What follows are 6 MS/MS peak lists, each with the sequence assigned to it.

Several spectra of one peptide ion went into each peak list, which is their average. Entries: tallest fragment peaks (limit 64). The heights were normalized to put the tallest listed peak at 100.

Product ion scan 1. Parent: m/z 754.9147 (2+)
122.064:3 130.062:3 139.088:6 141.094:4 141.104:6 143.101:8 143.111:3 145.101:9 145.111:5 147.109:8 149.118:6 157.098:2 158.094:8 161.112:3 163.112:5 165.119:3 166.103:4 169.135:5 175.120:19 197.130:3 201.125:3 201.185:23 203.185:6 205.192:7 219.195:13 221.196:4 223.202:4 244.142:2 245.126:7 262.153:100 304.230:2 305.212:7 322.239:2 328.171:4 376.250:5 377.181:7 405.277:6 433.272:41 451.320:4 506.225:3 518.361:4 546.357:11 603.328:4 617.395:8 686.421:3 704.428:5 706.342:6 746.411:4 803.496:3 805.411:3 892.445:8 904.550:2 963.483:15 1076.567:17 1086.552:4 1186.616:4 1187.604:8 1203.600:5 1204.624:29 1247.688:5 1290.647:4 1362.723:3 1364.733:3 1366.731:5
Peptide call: (itraq8)-QLASVTVEDSR (0.99)
Bond coverage: 10 of 10; Protein: Ribosome-recycling factor (frr, P0A805); Organism: Escherichia coli
Fragment annotation:
122.064 3 n/a
130.062 3 n/a
139.088 6 n/a
141.094 4 n/a
141.104 6 n/a
143.101 8 n/a
143.111 3 n/a
145.101 9 n/a
145.111 5 n/a
147.109 8 n/a
149.118 6 n/a
157.098 2 n/a
158.094 8 y1-NH3
161.112 3 n/a
163.112 5 n/a
165.119 3 n/a
166.103 4 n/a
169.135 5 n/a
175.120 19 y1
197.130 3 n/a
201.125 3 internal VT
201.185 23 n/a
203.185 6 n/a
205.192 7 n/a
219.195 13 n/a
221.196 4 n/a
223.202 4 n/a
244.142 2 y2-H2O
245.126 7 y2-NH3
262.153 100 y2
304.230 2 n/a
305.212 7 cleaved tag
322.239 2 n/a
328.171 4 n/a
376.250 5 n/a
377.181 7 y3
405.277 6 a1
433.272 41 b1
451.320 4 n/a
506.225 3 y4
518.361 4 a2
546.357 11 b2
603.328 4 n/a
617.395 8 b3
686.421 3 b4-H2O
704.428 5 b4
706.342 6 y6
746.411 4 precursor-NH3++
803.496 3 b5
805.411 3 y7
892.445 8 y8
904.550 2 b6
963.483 15 y9
1076.567 17 y10
1086.552 4 n/a
1186.616 4 n/a
1187.604 8 n/a
1203.600 5 n/a
1204.624 29 n/a
1247.688 5 b9
1290.647 4 n/a
1362.723 3 n/a
1364.733 3 n/a
1366.731 5 n/a

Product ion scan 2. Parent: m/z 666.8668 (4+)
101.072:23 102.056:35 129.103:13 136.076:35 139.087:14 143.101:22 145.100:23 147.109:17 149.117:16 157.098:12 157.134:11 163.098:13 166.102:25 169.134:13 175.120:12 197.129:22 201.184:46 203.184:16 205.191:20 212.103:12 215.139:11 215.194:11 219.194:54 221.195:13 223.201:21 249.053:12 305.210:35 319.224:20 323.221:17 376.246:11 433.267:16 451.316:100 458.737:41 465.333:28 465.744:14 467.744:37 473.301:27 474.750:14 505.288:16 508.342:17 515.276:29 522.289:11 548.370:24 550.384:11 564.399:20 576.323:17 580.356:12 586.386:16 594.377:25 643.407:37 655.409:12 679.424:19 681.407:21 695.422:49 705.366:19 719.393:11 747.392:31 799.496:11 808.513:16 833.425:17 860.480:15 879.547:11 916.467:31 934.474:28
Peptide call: (itraq8)-QANELPGAPSQEEAVIAFGK(itraq8) (0.90)
Bond coverage: 6 of 19; Protein: DNA-binding dual transcriptional regulator OmpR (ompR, P0AA16); Organism: Escherichia coli
Fragment annotation:
101.072 23 imm. Q
102.056 35 imm. E
129.103 13 n/a
136.076 35 n/a
139.087 14 n/a
143.101 22 n/a
145.100 23 n/a
147.109 17 n/a
149.117 16 n/a
157.098 12 n/a
157.134 11 n/a
163.098 13 n/a
166.102 25 n/a
169.134 13 n/a
175.120 12 n/a
197.129 22 n/a
201.184 46 n/a
203.184 16 n/a
205.191 20 n/a
212.103 12 n/a
215.139 11 n/a
215.194 11 n/a
219.194 54 n/a
221.195 13 n/a
223.201 21 n/a
249.053 12 n/a
305.210 35 cleaved tag
319.224 20 n/a
323.221 17 n/a
376.246 11 n/a
433.267 16 b1
451.316 100 y1
458.737 41 n/a
465.333 28 n/a
465.744 14 n/a
467.744 37 n/a
473.301 27 n/a
474.750 14 n/a
505.288 16 n/a
508.342 17 y2
515.276 29 n/a
522.289 11 n/a
548.370 24 n/a
550.384 11 n/a
564.399 20 n/a
576.323 17 n/a
580.356 12 n/a
586.386 16 n/a
594.377 25 n/a
643.407 37 n/a
655.409 12 y3
679.424 19 n/a
681.407 21 n/a
695.422 49 n/a
705.366 19 n/a
719.393 11 a4
747.392 31 b4
799.496 11 n/a
808.513 16 n/a
833.425 17 n/a
860.480 15 b5
879.547 11 n/a
916.467 31 n/a
934.474 28 n/a

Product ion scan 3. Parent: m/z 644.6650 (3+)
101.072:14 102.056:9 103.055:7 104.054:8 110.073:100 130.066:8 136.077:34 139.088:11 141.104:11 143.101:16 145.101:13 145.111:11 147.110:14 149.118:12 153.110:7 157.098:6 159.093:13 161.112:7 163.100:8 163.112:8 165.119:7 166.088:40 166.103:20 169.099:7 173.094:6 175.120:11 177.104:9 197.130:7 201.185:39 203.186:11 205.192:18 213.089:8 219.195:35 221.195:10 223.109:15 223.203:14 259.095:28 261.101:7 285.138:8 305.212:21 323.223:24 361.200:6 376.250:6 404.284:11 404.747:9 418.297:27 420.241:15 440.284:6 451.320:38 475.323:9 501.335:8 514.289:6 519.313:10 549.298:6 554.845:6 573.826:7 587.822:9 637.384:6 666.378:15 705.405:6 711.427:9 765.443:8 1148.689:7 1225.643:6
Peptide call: (itraq8)-LTADQTQYHFLSGF (0.90)
Bond coverage: 5 of 13; Protein: Phosphoenolpyruvate carboxykinase (ATP) (pckA, P22259); Organism: Escherichia coli
Fragment annotation:
101.072 14 imm. Q
102.056 9 n/a
103.055 7 n/a
104.054 8 n/a
110.073 100 imm. H
130.066 8 n/a
136.077 34 imm. Y
139.088 11 n/a
141.104 11 n/a
143.101 16 n/a
145.101 13 n/a
145.111 11 n/a
147.110 14 n/a
149.118 12 n/a
153.110 7 n/a
157.098 6 n/a
159.093 13 n/a
161.112 7 n/a
163.100 8 n/a
163.112 8 n/a
165.119 7 n/a
166.088 40 y1
166.103 20 n/a
169.099 7 n/a
173.094 6 n/a
175.120 11 n/a
177.104 9 n/a
197.130 7 n/a
201.185 39 n/a
203.186 11 n/a
205.192 18 n/a
213.089 8 n/a
219.195 35 n/a
221.195 10 n/a
223.109 15 y2
223.203 14 n/a
259.095 28 n/a
261.101 7 n/a
285.138 8 n/a
305.212 21 cleaved tag
323.223 24 n/a
361.200 6 n/a
376.250 6 n/a
404.284 11 n/a
404.747 9 n/a
418.297 27 b1
420.241 15 n/a
440.284 6 n/a
451.320 38 n/a
475.323 9 n/a
501.335 8 b2-H2O
514.289 6 n/a
519.313 10 n/a
549.298 6 n/a
554.845 6 n/a
573.826 7 n/a
587.822 9 n/a
637.384 6 n/a
666.378 15 n/a
705.405 6 b4
711.427 9 n/a
765.443 8 n/a
1148.689 7 n/a
1225.643 6 b8

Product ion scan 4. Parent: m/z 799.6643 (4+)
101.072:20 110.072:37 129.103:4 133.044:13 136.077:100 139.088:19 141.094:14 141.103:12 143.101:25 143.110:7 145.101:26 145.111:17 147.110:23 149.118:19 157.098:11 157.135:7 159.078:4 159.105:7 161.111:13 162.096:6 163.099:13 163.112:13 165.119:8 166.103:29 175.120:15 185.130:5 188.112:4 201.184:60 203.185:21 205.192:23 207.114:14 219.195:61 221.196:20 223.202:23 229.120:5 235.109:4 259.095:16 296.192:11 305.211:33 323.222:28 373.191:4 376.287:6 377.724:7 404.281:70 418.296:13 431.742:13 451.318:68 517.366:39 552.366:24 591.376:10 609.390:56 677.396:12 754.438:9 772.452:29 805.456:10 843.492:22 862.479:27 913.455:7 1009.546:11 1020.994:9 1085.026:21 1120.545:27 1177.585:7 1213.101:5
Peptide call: (itraq8)-VIC(cam)QGFTGSQGTFHSEQAIAYGTK(itraq8) (0.99)
Bond coverage: 14 of 23; Protein: Succinate--CoA ligase [ADP-forming] subunit alpha (sucD, P0AGE9); Organism: Escherichia coli
Fragment annotation:
101.072 20 imm. Q
110.072 37 imm. H
129.103 4 n/a
133.044 13 imm. C(cam)
136.077 100 imm. Y
139.088 19 n/a
141.094 14 n/a
141.103 12 n/a
143.101 25 n/a
143.110 7 n/a
145.101 26 n/a
145.111 17 n/a
147.110 23 n/a
149.118 19 n/a
157.098 11 n/a
157.135 7 internal AI-CO
159.078 4 internal TG
159.105 7 n/a
161.111 13 n/a
162.096 6 n/a
163.099 13 n/a
163.112 13 n/a
165.119 8 n/a
166.103 29 n/a
175.120 15 n/a
185.130 5 internal AI
188.112 4 n/a
201.184 60 n/a
203.185 21 n/a
205.192 23 n/a
207.114 14 internal AY-CO
219.195 61 n/a
221.196 20 n/a
223.202 23 n/a
229.120 5 n/a
235.109 4 internal AY
259.095 16 n/a
296.192 11 y3-H2O++
305.211 33 cleaved tag
323.222 28 n/a
373.191 4 n/a
376.287 6 a1
377.724 7 y4-H2O++
404.281 70 b1
418.296 13 n/a
431.742 13 n/a
451.318 68 y1
517.366 39 b2
552.366 24 y2
591.376 10 y3-H2O
609.390 56 y3
677.396 12 b3
754.438 9 y4-H2O
772.452 29 y4
805.456 10 b4
843.492 22 y5
862.479 27 b5
913.455 7 n/a
1009.546 11 b6
1020.994 9 b16++
1085.026 21 b17++
1120.545 27 b18++
1177.585 7 n/a
1213.101 5 n/a

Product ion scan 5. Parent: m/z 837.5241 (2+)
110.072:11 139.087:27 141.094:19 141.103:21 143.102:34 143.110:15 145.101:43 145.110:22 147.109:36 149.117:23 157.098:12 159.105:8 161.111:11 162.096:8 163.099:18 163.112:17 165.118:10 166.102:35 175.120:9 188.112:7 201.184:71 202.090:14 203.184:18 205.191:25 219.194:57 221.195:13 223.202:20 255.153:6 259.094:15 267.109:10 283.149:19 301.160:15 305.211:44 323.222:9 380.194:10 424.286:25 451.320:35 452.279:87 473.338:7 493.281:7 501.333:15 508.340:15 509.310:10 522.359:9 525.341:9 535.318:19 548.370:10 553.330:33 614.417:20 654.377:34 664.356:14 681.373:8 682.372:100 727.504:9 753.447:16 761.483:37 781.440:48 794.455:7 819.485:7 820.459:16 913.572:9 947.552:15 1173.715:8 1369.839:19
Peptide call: (itraq8)-PVLIGEPGVGK(itraq8) (0.90)
Bond coverage: 6 of 10; Protein: Chaperone protein ClpB (clpB, P63284); Organism: Escherichia coli
Fragment annotation:
110.072 11 n/a
139.087 27 n/a
141.094 19 n/a
141.103 21 n/a
143.102 34 n/a
143.110 15 n/a
145.101 43 n/a
145.110 22 n/a
147.109 36 n/a
149.117 23 n/a
157.098 12 n/a
159.105 8 n/a
161.111 11 n/a
162.096 8 n/a
163.099 18 n/a
163.112 17 n/a
165.118 10 n/a
166.102 35 n/a
175.120 9 n/a
188.112 7 n/a
201.184 71 n/a
202.090 14 n/a
203.184 18 n/a
205.191 25 n/a
219.194 57 n/a
221.195 13 n/a
223.202 20 n/a
255.153 6 n/a
259.094 15 n/a
267.109 10 n/a
283.149 19 n/a
301.160 15 n/a
305.211 44 cleaved tag
323.222 9 n/a
380.194 10 n/a
424.286 25 n/a
451.320 35 y1
452.279 87 n/a
473.338 7 a2
493.281 7 n/a
501.333 15 b2
508.340 15 y2
509.310 10 n/a
522.359 9 n/a
525.341 9 n/a
535.318 19 n/a
548.370 10 n/a
553.330 33 n/a
614.417 20 b3
654.377 34 n/a
664.356 14 n/a
681.373 8 n/a
682.372 100 n/a
727.504 9 b4
753.447 16 n/a
761.483 37 y5
781.440 48 n/a
794.455 7 n/a
819.485 7 n/a
820.459 16 n/a
913.572 9 b6
947.552 15 y7
1173.715 8 y9
1369.839 19 n/a

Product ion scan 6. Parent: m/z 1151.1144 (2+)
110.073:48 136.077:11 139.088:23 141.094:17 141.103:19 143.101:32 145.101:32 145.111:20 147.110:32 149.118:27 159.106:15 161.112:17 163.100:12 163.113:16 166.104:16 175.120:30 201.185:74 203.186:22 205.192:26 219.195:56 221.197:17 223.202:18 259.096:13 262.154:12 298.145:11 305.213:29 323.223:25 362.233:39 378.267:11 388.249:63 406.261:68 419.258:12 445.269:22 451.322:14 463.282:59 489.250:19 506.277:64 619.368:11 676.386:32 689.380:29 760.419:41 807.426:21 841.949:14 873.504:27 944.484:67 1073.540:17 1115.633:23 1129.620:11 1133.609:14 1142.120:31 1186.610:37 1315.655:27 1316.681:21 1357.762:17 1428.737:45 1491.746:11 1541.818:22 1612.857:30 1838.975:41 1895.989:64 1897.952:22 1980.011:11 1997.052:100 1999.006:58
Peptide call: (itraq8)-TGPEAILELEHMGLPFSR (0.99)
Bond coverage: 15 of 17; Protein: Succinate dehydrogenase flavoprotein subunit (sdhA, P0AC41); Organism: Escherichia coli
Fragment annotation:
110.073 48 imm. H
136.077 11 n/a
139.088 23 n/a
141.094 17 n/a
141.103 19 n/a
143.101 32 n/a
145.101 32 n/a
145.111 20 n/a
147.110 32 n/a
149.118 27 n/a
159.106 15 n/a
161.112 17 n/a
163.100 12 n/a
163.113 16 n/a
166.104 16 n/a
175.120 30 y1
201.185 74 n/a
203.186 22 n/a
205.192 26 n/a
219.195 56 n/a
221.197 17 n/a
223.202 18 n/a
259.096 13 n/a
262.154 12 y2
298.145 11 internal PEA
305.213 29 cleaved tag
323.223 25 n/a
362.233 39 n/a
378.267 11 a1
388.249 63 n/a
406.261 68 b1
419.258 12 n/a
445.269 22 b2-H2O
451.322 14 n/a
463.282 59 b2
489.250 19 y4-NH3
506.277 64 y4
619.368 11 y5
676.386 32 y6
689.380 29 b4
760.419 41 b5
807.426 21 y7
841.949 14 b13++
873.504 27 b6
944.484 67 y8
1073.540 17 y9
1115.633 23 b8
1129.620 11 n/a
1133.609 14 n/a
1142.120 31 precursor-H2O++
1186.610 37 y10
1315.655 27 y11
1316.681 21 n/a
1357.762 17 b10
1428.737 45 y12
1491.746 11 n/a
1541.818 22 y13
1612.857 30 y14
1838.975 41 y16
1895.989 64 y17
1897.952 22 n/a
1980.011 11 n/a
1997.052 100 n/a
1999.006 58 n/a

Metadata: Taxon: Escherichia coli. Spectra were acquired by HCD fragmentation.